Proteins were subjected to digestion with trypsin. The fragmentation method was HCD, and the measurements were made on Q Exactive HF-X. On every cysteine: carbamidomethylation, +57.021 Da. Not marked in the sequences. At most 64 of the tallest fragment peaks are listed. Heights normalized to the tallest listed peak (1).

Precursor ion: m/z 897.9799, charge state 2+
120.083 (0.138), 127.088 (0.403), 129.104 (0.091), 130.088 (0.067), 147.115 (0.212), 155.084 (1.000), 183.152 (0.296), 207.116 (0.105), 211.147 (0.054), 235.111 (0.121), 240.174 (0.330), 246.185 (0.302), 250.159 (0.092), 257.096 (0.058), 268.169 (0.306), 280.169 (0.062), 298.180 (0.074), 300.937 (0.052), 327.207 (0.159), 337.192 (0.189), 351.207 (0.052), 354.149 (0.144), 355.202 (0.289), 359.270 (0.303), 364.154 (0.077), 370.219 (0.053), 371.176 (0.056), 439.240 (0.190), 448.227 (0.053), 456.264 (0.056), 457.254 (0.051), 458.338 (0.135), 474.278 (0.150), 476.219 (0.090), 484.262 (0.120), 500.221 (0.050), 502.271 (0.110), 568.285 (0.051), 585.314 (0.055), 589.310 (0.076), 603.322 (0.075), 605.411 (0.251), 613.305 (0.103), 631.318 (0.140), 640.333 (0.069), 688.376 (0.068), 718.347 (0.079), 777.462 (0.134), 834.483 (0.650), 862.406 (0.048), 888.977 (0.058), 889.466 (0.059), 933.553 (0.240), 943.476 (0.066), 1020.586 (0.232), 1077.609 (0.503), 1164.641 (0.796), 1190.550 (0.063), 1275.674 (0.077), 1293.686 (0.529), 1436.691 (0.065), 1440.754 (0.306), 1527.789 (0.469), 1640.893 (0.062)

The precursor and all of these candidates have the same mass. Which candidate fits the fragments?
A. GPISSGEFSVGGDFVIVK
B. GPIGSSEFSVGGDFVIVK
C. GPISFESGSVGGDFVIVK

Choice C, GPISFESGSVGGDFVIVK.

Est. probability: 0.99
Fragment annotation: 147.12 y1+ | 246.19 y2+ | 359.27 y3+ | 458.34 y4+ | 605.41 y5+ | 777.46 y7+ | 834.48 y8+ | 933.55 y9+ | 1020.59 y10+ | 1077.61 y11+ | 1164.64 y12+ | 1293.69 y13+ | 1440.75 y14+ | 1527.79 y15+ | 155.08 b2+ | 268.17 b3+ | 355.20 b4+ | 502.27 b5+ | 631.32 b6+ | 718.35 b7+ | 862.41 b9+ | 1190.55 b13+ | 1436.69 b15+ | 129.10 y1-H2O+ | 130.09 y1-NH3+ | 1275.67 y13-H2O+ | 250.16 b3-H2O+ | 337.19 b4-H2O+ | 484.26 b5-H2O+ | 613.31 b6-H2O+ | 127.09 a2+ | 240.17 a3+ | 327.21 a4+ | 474.28 a5+ | 603.32 a6+ | 888.98 parent-H2O++ | 889.47 parent-NH3++ | 183.15 internal PI-CO | 207.12 internal SF-CO | 211.15 internal PI | 235.11 internal SF | 280.17 internal PIS-H2O | 298.18 internal PIS | 364.15 internal SFE | 120.08 Imm-F